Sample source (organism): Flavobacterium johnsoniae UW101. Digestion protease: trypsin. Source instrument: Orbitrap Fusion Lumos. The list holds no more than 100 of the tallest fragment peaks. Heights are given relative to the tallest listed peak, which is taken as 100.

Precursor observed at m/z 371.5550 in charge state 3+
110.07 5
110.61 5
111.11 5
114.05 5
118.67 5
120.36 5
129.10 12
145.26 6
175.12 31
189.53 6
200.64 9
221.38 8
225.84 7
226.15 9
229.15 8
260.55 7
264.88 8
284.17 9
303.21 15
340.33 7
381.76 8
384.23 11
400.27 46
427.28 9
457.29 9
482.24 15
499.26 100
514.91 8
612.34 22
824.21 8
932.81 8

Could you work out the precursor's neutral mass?
It is 1111.643 Da, since (m/z − 1.00728) × 3 gives that value.

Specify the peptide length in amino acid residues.
The peptide is 10 residues long.

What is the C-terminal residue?
Arginine [R].

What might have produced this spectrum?
RLGGDLTPKR
Assignment confidence: 99%
Other contenders: nothing close

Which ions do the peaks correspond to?
ion	m/z
y1	175.12
y2	303.21
y3	400.27
y3++	200.64
b4	384.23
b5	499.26
b6	612.34
b5-NH3	482.24
int. PK	226.15